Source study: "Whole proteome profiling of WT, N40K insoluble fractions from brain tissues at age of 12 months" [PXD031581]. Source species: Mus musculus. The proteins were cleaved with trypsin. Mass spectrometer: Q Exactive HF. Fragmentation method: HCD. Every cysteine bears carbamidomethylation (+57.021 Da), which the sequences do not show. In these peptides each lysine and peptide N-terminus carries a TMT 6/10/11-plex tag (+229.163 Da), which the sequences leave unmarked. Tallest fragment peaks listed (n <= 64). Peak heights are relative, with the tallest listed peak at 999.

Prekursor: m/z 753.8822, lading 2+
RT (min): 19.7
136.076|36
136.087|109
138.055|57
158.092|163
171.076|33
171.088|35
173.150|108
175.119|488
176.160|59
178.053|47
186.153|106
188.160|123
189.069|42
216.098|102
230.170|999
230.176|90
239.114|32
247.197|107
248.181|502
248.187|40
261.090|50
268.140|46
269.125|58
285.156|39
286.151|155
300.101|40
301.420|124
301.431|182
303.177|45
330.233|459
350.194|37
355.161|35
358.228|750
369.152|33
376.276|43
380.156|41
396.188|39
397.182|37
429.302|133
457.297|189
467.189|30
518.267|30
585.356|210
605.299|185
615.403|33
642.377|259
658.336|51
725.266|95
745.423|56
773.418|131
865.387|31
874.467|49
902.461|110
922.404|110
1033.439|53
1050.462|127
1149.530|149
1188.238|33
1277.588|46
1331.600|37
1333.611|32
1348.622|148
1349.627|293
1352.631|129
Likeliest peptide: QVQGMQ[Deamidated]SSQQR (99%)
Modifications: deamidation on Q6 | Elemental formula: C57[13C]4H104N19[15N]O22S | Calculated monoisotopic mass: 1505.7459 Da | Precursor error: +2.6 ppm | Bonds covered: 9 of 10 | Protein match: V-type proton ATPase subunit G 2 (Atp6v1g2, Q9WTT4) | Position in protein: 80-90 | Residues the ladder does not order: S8-Q9
Identified fragments:
y1	175.119
y2	303.177
y4	518.267
y5	605.299
y7	865.387
y8	922.404
y9	1050.462
y10	1149.530
b1	358.228
b2	457.297
b3	585.356
b4	642.377
b5	773.418
b6	902.461
y1-NH3	158.092
y2-NH3	286.151
y9-NH3	1033.439
a1	330.233
a2	429.302
a5	745.423
a6	874.467
int(GM)	189.069
int(SQ)	216.098
int(MQ[Deamidated])	261.090
int(VQG)	285.156
cleaved tag	230.170